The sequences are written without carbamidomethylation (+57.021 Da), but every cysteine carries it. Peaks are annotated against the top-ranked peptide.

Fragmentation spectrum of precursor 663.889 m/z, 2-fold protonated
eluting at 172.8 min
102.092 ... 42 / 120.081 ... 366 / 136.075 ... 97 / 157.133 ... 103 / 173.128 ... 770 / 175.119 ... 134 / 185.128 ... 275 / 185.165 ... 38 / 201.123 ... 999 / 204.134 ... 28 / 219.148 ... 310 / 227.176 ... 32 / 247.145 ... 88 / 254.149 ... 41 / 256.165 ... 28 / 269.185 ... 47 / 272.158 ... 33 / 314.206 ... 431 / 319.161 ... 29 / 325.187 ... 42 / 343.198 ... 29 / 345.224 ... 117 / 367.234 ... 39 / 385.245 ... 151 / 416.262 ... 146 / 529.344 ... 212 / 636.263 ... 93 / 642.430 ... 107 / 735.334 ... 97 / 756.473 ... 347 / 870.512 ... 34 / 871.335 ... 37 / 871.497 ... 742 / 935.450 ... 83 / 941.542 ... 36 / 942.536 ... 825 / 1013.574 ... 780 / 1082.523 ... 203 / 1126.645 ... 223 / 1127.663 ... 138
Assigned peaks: y1 = 175.12 | y3 = 345.22 | y4 = 416.26 | y5 = 529.34 | y6 = 642.43 | y7 = 756.47 | y8 = 871.50 | y9 = 942.54 | y10 = 1013.57 | b2 = 201.12 | b3 = 314.21 | b4 = 385.25 | b4-H2O = 367.23 | a2 = 173.13 | internal LA-CO = 157.13 | internal LA = 185.13 | internal LL = 227.18 | internal LAA = 256.17
ID: SLLAAN[+0.9840]NLLAGLR
Certainty: 98%
Modified residues: deamidation on N6
Formula: C58H103N17O18
Backbone bonds with an ion: 10 of 12
Protein's organism: Homo sapiens
Measured neutral mass: 1325.763 Da
Residues whose order the peaks leave open: S1-L2, G11-L12

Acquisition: Sample: Homo sapiens. Experimental condition: method: Q Exactive, LC-MS/MS. MS2 fragmentation method: HCD.